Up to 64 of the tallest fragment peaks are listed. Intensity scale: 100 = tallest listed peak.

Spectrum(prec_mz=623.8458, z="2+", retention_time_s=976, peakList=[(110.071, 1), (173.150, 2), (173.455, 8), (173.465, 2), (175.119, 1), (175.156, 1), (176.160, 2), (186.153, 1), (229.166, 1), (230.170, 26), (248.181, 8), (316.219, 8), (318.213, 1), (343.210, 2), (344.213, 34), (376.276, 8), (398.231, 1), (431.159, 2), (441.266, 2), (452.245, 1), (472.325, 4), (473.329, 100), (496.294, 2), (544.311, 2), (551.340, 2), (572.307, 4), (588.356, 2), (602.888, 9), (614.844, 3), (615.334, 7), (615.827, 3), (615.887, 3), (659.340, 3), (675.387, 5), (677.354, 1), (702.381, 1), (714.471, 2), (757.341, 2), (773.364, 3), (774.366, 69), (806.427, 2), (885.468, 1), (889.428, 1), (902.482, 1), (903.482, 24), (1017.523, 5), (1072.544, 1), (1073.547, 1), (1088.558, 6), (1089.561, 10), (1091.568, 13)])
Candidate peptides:
  [TMT6plex]-NPMSDPK[TMT6plex]	secure
Molecular formula: C48[13C]8H93N11[15N]2O16S
Calculated monoisotopic mass: 1245.6793 Da
Taxon: Homo sapiens
Residues the ladder does not order: none
Assignments:
tag ion 230.170
a1 316.219
b1 344.213
y1 376.276
internal-PMSD 431.159
b2 441.266
y6^2 452.245
y2 473.329
a3 544.311
b3 572.307
y3 588.356
precursor-H2O^2 614.844
precursor-NH3^2 615.334
b4 659.340
y4 675.387
b5-NH3 757.341
b5 774.366
y5 806.427
y6-H2O 885.468
y6 903.482

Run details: The biological material was derived from Homo sapiens. Conditions of this sample: material: sperm from semen; clinical group: normal. Cleavage enzyme: trypsin. For these measurements the instrument was Orbitrap Fusion and fragmentation was done by HCD.